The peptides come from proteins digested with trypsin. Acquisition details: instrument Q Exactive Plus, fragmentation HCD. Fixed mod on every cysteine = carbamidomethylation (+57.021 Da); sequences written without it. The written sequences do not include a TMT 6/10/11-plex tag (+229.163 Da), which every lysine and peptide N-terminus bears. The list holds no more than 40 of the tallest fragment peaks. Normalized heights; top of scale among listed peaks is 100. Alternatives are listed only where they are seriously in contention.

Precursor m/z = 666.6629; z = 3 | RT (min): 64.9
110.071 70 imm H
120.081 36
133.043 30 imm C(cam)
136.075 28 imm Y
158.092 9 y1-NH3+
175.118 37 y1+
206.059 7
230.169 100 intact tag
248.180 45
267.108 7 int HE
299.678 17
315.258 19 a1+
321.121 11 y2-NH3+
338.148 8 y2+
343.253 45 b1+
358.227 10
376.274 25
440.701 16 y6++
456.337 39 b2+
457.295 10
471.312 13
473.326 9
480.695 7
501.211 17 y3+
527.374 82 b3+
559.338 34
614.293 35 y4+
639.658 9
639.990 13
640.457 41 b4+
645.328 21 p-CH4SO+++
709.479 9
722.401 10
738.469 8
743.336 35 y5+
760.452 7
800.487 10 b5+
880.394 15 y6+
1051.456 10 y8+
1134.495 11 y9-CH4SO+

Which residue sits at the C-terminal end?
Arginine, R.

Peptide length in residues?
Its length is 14 residues.

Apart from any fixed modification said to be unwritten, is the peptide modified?
Yes. Reportable: oxidation on M6 and dioxidation on M13.

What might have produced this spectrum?
ILALCM[Oxidation]GNHELYM[Dioxidation]R, probability 0.90